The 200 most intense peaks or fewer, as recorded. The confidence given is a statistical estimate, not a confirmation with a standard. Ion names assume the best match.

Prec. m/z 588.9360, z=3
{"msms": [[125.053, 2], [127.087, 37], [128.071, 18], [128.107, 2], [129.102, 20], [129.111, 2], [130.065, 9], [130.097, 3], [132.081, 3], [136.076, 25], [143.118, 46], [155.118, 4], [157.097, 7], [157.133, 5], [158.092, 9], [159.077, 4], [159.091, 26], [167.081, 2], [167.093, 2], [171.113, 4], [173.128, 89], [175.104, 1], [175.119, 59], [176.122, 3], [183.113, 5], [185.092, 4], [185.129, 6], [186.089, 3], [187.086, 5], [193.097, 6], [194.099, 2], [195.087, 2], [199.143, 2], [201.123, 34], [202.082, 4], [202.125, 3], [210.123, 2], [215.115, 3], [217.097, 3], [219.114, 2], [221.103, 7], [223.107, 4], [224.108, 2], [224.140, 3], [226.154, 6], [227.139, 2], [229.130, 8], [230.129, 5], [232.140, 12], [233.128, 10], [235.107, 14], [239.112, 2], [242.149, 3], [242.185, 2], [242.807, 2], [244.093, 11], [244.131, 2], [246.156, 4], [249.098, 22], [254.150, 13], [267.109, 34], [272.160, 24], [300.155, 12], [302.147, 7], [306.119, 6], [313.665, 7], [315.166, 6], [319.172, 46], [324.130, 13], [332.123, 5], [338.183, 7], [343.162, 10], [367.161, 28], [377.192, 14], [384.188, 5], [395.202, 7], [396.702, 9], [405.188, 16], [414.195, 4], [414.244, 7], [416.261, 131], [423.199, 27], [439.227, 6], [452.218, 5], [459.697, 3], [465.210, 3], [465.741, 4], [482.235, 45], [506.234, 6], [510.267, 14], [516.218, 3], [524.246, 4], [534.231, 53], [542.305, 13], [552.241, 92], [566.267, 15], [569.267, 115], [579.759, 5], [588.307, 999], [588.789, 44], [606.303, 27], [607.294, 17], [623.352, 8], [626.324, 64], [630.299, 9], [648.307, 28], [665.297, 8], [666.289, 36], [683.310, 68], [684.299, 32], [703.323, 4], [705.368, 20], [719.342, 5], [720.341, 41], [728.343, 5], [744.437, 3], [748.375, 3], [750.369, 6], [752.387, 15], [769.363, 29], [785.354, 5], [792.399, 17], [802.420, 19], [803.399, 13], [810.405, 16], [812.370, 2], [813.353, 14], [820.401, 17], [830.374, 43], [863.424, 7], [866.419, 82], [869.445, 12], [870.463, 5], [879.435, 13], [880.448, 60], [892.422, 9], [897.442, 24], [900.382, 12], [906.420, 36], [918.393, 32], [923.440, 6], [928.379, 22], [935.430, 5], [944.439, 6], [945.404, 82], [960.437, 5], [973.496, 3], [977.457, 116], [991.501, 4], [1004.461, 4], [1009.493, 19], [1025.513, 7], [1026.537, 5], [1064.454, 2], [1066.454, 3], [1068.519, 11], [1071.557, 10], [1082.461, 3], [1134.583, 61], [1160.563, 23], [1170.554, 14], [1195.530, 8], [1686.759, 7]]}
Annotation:
- 175.119: y1 +R
- 319.172: y3 +GS
- 482.235: y4 +Y
- 569.267: y5 +S
- 683.310: y6 +N
- 830.374: y7 +F
- 945.404: y8 +D
- 267.109: b2 +EH
- 324.130: b3 +G
- 423.199: b4 +V
- 552.241: b5 +E
- 820.401: b7 +PK(+43.01)
- 935.430: b8 +D
- 158.092: y1-NH3
- 302.147: y3-NH3
- 465.210: y4-NH3
- 665.297: y6-H2O
- 666.289: y6-NH3
- 812.370: y7-H2O
- 813.353: y7-NH3
- 928.379: y8-NH3
- 249.098: b2-H2O
- 125.053: b2-H2O^2+
- 306.119: b3-H2O
- 405.188: b4-H2O
- 534.231: b5-H2O
- 918.393: b8-NH3
- 459.697: b8-NH3^2+
- 239.112: a2
- 395.202: a4
- 524.246: a5
- 792.399: a7
- 384.188: internal-PK(+43.01)D
- 136.076: imm(Y)
- 176.122: y1 M+1
What it could be:
1) EHGVEPK(+43.01)DFNSYGSR - very likely, 90%
Molecular formula: C75H109N23O27
Theoretical neutral mass: 1763.7863 Da
Cleavages seen: 11 of 14

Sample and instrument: Sample origin: Pseudomonas aeruginosa BWHPSA046. Sample details: strain: PAO1; material: total cell lysate; extract: streptavidin enrichment of desthiobiotin-clicked proteins. The proteins underwent trypsin digestion. Measurements were performed with Q Exactive Plus as the instrument. The software merged each recognised isotope cluster into one peak at charge 1.